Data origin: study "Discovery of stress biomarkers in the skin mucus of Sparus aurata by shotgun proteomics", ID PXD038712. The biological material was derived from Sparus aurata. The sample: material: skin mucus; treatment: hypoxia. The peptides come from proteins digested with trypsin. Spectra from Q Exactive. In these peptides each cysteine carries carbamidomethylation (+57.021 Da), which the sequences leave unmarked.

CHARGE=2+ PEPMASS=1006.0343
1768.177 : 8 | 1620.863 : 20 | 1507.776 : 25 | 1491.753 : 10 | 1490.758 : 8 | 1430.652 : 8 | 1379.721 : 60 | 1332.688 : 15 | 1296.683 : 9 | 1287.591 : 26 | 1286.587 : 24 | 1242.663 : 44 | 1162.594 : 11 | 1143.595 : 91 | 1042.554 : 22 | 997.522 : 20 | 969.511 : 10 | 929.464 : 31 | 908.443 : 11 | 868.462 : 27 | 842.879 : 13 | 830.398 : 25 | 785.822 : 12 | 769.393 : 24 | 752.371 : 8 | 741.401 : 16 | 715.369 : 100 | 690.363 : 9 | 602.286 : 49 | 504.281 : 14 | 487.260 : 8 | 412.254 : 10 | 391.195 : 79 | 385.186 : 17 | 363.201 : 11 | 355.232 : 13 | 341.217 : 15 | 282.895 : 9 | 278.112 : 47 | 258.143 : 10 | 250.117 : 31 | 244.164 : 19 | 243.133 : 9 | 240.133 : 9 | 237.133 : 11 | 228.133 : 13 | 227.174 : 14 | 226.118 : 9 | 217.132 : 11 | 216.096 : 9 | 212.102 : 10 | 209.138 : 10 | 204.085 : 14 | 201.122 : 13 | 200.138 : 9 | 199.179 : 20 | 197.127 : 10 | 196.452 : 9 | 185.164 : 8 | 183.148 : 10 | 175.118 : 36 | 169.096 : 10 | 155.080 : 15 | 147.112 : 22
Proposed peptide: NYLLQHVTIVDLPGTGDR - secure
Monoisotopic mass: 2010.0534 Da
Intensity explained: 72%
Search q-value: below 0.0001
From protein: Nuclear GTPase SLIP-GC-like (LOC115575308, A0A671Y207)
Protein's organism: Sparus aurata
Measured neutral mass: 2010.054 Da
Ion assignments: 155.080 (int. PG); 175.118 (y1); 199.179 (int. LL-CO); 201.122 (int. VT); 209.138 (int. HV-CO); 216.096 (int. GTG); 227.174 (int. LL); 237.133 (int. HV); 250.117 (a2); 278.112 (b2); 355.232 (int. LLQ); 363.201 (a3); 391.195 (b3); 504.281 (b4); 602.286 (y6); 690.363 (y13^2); 715.369 (y7); 741.401 (a6); 752.371 (b6-NH3); 769.393 (b6); 830.398 (y8); 868.462 (b7); 929.464 (y9); 969.511 (b8); 997.522 (prec-NH3^2); 1042.554 (y10); 1143.595 (y11); 1242.663 (y12); 1296.683 (b11); 1379.721 (y13); 1490.758 (y14-NH3); 1491.753 (y14-NH3 iso1); 1507.776 (y14); 1620.863 (y15)